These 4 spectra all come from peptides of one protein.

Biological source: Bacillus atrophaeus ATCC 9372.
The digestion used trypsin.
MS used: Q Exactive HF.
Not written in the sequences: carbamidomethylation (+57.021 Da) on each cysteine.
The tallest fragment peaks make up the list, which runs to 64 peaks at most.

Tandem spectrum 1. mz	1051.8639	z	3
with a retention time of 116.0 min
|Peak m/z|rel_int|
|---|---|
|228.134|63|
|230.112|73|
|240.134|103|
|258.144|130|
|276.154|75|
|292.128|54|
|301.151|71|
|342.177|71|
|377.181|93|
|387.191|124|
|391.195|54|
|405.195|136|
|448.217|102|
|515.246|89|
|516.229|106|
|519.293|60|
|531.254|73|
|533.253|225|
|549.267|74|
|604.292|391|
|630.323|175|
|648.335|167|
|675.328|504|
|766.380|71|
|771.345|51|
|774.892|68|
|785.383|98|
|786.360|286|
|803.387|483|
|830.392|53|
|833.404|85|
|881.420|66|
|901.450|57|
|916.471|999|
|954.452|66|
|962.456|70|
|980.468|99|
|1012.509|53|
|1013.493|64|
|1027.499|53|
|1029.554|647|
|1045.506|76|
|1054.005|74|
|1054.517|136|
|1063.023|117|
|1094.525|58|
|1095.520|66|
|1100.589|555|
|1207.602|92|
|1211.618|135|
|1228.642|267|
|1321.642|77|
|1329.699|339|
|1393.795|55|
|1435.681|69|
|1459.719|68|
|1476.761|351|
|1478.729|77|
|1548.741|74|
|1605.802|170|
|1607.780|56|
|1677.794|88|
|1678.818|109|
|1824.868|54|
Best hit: EKGYAVGQFNLNNLEFTQAILQAAQEEK
How sure: 0.99
Assignments:
mz,ion
916.471,y8
1029.554,y9
1100.589,y10
675.328,y6
803.387,y7
604.292,y5
1476.761,y13
1329.699,y12
786.360,y7-NH3
1228.642,y11
533.253,y4
630.323,b6-H2O
1605.802,y14
648.335,b6
1054.517,b19-NH3++
405.195,y3
1211.618,y11-NH3
258.144,b2
387.191,y3-H2O
1063.023,b19++
516.229,y4-NH3
240.134,b2-H2O
448.217,FTQA internal
980.468,b9
785.383,y7-H2O
377.181,FTQ internal
1207.602,b11
515.246,y4-H2O
1677.794,b15
833.404,b8
1321.642,b12
276.154,y2
1054.005,b19-H2O++
549.267,b5
230.112,TQ internal
531.254,b5-H2O
301.151,TQA internal
342.177,NLN internal
766.380,b14-NH3++
962.456,b9-H2O
1435.681,b13
1459.719,y13-NH3
774.892,b14++
1095.520,b10 13C
954.452,b17-H2O++
228.134,NL internal
1094.525,b10
1824.868,b16
391.195,GYAV internal
292.128,GYA internal
1027.499,b18++

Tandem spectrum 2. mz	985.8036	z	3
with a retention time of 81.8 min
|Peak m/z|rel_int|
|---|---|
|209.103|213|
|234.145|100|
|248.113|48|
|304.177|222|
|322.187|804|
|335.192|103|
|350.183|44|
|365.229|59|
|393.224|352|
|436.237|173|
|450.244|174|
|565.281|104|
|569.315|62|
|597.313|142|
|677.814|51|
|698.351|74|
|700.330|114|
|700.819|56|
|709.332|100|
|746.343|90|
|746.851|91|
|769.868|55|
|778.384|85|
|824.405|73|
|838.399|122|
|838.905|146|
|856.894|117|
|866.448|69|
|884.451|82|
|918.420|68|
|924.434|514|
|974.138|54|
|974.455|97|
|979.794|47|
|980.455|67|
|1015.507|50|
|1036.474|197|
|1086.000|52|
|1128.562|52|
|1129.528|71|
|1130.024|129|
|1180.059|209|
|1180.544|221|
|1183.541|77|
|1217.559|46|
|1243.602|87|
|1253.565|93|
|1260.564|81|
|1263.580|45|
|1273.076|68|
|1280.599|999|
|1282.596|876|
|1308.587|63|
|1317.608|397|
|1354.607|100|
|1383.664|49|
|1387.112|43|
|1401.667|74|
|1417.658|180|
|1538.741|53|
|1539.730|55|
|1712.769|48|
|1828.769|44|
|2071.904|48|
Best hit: AIHAGFTSVMIDASHHPFEENVETTSK
How sure: 0.99
Assignments:
mz,ion
1280.599,y11
322.187,b3
1317.608,y24++
393.224,b4
304.177,b3-H2O
209.103,HA internal
1180.059,y21++
1036.474,y9
1417.658,y12
450.244,b5
436.237,y4
838.905,b16++ 13C
597.313,b6
1130.024,y20++ 13C
838.399,b16++
856.894,y15++
700.330,y12-H2O++
565.281,y5
335.192,y3
234.145,y2
709.332,y12++
1253.565,y22++
1243.602,b12
778.384,y7
884.451,b9
1260.564,b23++
1183.541,y10
698.351,b7
1401.667,b14
1129.528,y20++
866.448,b9-H2O
1273.076,y23-H2O++
1308.587,y24-H2O++
569.315,a6
365.229,a4
700.819,y12-NH3++
769.868,b15++
1538.741,b15
1086.000,y19++
1015.507,b10
1383.664,b14-H2O
2071.904,y18
1712.769,y15
979.794,precursor-H2O+++
1263.580,y11-NH3

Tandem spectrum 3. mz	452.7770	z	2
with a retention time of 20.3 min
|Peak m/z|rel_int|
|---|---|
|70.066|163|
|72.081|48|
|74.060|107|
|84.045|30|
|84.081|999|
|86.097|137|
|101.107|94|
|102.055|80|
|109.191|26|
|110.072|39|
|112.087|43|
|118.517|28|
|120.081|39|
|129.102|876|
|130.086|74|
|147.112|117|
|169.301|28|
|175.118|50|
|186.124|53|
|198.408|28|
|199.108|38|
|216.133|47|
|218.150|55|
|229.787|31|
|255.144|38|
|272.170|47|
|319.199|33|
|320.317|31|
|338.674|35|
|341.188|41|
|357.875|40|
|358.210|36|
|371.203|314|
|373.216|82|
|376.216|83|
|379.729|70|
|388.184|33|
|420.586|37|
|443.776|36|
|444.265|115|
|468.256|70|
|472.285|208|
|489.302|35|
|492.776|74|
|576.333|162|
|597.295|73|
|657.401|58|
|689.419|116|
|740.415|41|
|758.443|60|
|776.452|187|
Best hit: KSISLGTAK
How sure: 0.99
Assignments:
mz,ion
84.081,imm. K-NH3
129.102,y1-H2O
776.452,y8
576.333,y6
86.097,imm. L/I
147.112,y1
689.419,y7
444.265,precursor-NH3++
74.060,imm. T
101.107,a1
376.216,y4
130.086,y1-NH3
379.729,b8++
758.443,b8
218.150,y2
216.133,b2
199.108,b2-NH3
358.210,y4-H2O
443.776,precursor-H2O++
489.302,y5
319.199,y3
Probable second peptide in the scan: RVDPETGKVTPR (3+), giving y1 175.118, y2 272.170, b3 371.203, y3 373.216, b4 468.256, y4 472.285, b5 597.295, y6 657.401

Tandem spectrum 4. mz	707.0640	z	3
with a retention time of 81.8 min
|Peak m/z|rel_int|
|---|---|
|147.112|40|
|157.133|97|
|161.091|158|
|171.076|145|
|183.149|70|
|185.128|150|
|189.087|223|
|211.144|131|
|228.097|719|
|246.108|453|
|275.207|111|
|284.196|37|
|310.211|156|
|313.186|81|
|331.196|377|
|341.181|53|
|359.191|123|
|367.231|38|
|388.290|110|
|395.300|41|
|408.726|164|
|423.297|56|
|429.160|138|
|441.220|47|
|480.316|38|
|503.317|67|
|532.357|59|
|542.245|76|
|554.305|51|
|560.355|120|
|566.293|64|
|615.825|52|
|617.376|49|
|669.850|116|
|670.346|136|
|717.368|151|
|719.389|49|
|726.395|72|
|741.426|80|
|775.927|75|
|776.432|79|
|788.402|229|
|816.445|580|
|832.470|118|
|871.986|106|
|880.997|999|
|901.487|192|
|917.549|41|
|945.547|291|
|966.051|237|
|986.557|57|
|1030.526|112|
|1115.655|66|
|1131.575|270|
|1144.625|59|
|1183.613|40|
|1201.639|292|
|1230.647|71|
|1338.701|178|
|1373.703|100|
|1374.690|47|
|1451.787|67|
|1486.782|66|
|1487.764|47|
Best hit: STGLPLVLHGGTGIPTDDIKK
How sure: 0.99
Assignments:
mz,ion
880.997,y17++
228.097,b3-H2O
816.445,y7
246.108,b3
331.196,a4
1201.639,y12
966.051,y19++
189.087,b2
1338.701,y13
408.726,y7++
161.091,a2
310.211,PLV internal
171.076,b2-H2O
429.160,PTDD internal
670.346,y13++ 13C
211.144,LP internal
359.191,b4
560.355,PLVLH internal
832.470,y16++
669.850,y13++
275.207,y2
388.290,y3
871.986,y17-H2O++
776.432,y15++ 13C
542.245,PTDDI internal
775.927,y15++
726.395,y14++
183.149,LP-CO internal
1451.787,y14
503.317,y4
1144.625,y11
986.557,y9
423.297,LPLV internal
341.181,b4-H2O
617.376,PLVLHG internal
719.389,y6
147.112,y1
Probable second peptide in the scan: ALVTELAYLHER (2+), giving b2 185.128, b3 284.196, y3 441.220, y4 554.305, y5 717.368, y6 788.402, y7 901.487, y8 1030.526, y9 1131.575, y10 1230.647

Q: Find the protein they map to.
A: Fructose-bisphosphate aldolase (BATR1942_16520, A0ABN3ZGP5).

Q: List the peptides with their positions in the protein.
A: EKGYAVGQFNLNNLEFTQAILQAAQEEK (15-42), AIHAGFTSVMIDASHHPFEENVETTSK (96-122), STGLPLVLHGGTGIPTDDIKK (201-221), KSISLGTAK (221-229).

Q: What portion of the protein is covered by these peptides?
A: The sequence coverage is 84 of 285 residues, equal to 29%.